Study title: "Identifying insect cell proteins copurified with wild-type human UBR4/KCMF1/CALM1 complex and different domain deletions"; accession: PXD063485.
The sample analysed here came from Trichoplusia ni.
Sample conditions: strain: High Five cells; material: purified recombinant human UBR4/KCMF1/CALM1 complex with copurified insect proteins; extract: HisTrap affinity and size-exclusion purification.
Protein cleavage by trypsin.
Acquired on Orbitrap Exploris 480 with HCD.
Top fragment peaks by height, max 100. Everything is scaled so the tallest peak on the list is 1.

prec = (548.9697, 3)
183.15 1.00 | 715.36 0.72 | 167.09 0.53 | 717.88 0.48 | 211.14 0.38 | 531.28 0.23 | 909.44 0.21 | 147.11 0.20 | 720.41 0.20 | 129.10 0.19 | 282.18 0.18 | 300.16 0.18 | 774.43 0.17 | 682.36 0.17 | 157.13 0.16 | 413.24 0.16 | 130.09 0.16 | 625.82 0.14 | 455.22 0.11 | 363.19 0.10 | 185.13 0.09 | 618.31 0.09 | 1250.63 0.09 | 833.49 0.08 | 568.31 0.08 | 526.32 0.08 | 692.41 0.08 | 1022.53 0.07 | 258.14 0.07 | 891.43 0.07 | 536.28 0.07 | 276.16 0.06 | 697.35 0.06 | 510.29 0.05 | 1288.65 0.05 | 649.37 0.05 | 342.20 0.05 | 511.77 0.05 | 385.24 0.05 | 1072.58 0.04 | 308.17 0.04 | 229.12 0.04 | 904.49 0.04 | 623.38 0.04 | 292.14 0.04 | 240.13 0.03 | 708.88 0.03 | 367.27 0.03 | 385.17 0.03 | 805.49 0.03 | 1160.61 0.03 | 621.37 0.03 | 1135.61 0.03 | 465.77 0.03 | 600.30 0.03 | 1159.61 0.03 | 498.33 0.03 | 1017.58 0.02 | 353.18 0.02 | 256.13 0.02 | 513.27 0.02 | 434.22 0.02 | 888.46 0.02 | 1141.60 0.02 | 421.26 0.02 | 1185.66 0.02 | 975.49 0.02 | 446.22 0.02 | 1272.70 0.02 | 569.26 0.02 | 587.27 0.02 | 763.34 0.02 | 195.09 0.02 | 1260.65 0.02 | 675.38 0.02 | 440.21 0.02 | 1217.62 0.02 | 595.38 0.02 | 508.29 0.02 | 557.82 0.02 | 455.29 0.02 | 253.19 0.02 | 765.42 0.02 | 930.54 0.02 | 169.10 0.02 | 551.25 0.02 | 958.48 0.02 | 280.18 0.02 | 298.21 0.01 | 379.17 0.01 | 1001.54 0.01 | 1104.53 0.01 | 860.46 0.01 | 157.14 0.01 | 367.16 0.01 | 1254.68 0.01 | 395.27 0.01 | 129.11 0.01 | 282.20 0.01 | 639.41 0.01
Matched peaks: 147.11 y(1) +K | 276.16 y(2) +E | 363.19 y(3) +S | 434.22 y(4) +A | 531.28 y(5) +P | 618.31 y(6) +S | 715.36 y(7) +P | 909.44 y(8) +H(cam) | 455.22 y(8)++ | 1022.53 y(9) +L | 511.77 y(9)++ | 1135.61 y(10) +L | 568.31 y(10)++ | 1250.63 y(11) +D | 625.82 y(11)++ | 682.36 y(12)++ +I | 717.88 y(13)++ +A | 774.43 y(14)++ +L | 211.14 b(2) +PL | 282.18 b(3) +A | 395.27 b(4) +I | 510.29 b(5) +D | 623.38 b(6) +L | 930.54 b(8) +LH(cam) | 465.77 b(8)++ | 557.82 b(10)++ +PS | 129.10 y(1)-H2O | 130.09 y(1)-NH3 | 258.14 y(2)-H2O | 513.27 y(5)-H2O | 600.30 y(6)-H2O | 697.35 y(7)-H2O | 891.43 y(8)-H2O | 446.22 y(8)-H2O++ | 708.88 y(13)-H2O++ | 765.42 y(14)-H2O++ | 183.15 a(2) | 367.27 a(4) | 595.38 a(6) | 157.13 internal LA-CO | 169.10 internal PA | 185.13 internal LA | 229.12 internal ID | 256.13 internal SPA | 280.18 internal LH(cam)-CO | 292.14 internal H(cam)P | 298.21 internal LAI | 300.16 internal AID | 308.17 internal LH(cam) | 342.20 internal IDL | 353.18 internal PSPA | 379.17 internal H(cam)PS | 385.17 internal PASE | 413.24 internal LAID | 421.26 internal LLH(cam) | 440.21 internal PSPAS | 455.29 internal IDLL | 536.28 internal DLLH(cam) | 569.26 internal PSPASE
Peptide call: PLAIDLLH(cam)PSPASEK
P(correct): 90%
Elemental formula: C74H121N19O23
Monoisotopic mass: 1643.8883 Da
Precursor mass error: -0.6 ppm
Share of listed intensity explained: 78%
Bond coverage: 14 of 14
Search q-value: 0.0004
Protein match: 40S ribosomal protein S27 (LOC113499356, A0A7E5W4Q2)
Residues: 2-16
Organism: Trichoplusia ni
Stretches of unproven order: none